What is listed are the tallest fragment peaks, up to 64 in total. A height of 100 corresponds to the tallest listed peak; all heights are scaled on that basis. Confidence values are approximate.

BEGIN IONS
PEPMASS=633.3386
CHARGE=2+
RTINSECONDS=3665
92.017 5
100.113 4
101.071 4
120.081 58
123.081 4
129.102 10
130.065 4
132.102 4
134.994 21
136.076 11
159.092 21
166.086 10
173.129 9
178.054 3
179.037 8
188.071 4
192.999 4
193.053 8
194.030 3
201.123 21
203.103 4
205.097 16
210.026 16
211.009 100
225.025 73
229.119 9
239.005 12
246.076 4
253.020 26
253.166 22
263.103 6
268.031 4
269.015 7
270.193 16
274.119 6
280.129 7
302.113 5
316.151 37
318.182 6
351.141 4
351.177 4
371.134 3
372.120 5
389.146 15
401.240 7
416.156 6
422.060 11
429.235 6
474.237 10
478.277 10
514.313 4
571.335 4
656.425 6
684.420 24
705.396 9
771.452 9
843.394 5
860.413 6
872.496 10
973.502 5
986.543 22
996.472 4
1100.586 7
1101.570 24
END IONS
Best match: LRPFGLSTNNF, probability 0.99
Calculated mass: 1264.6564 Da
Precursor mass error: +4.9 ppm
Explained intensity: 26%
Cleavages seen: 8 of 10
Protein match: Tetratricopeptide repeat protein 1 (GEV33_003897, A0A8J6HQT3)
Protein positions: 231-241
Organism: Tenebrio molitor
Neutral mass: 1264.663 Da
Order not shown by the fragments: L1-R2, P3-F4
Fragment annotation: imm. F (120.081) | y1+ (166.086) | b2-NH3+ (253.166) | y2-NH3+ (263.103) | b2+ (270.193) | y2+ (280.129) | internal FGL (318.182) | b4+ (514.313) | b5+ (571.335) | a6+ (656.425) | b6+ (684.420) | b7+ (771.452) | b8+ (872.496) | b9+ (986.543) | y9+ (996.472) | b10+ (1100.586)

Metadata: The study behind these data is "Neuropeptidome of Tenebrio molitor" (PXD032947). The biological material was derived from Tenebrio molitor. CNS tissue extracts, partly reduced, carbamidomethylated and digested with Lys-C and trypsin; desalted on SDB-RPS StageTips; nanoLC on in-house 50 cm C18 column (formic acid/acetonitrile gradient) coupled to Q Exactive Plus. These peptides were analyzed without prior protease digestion.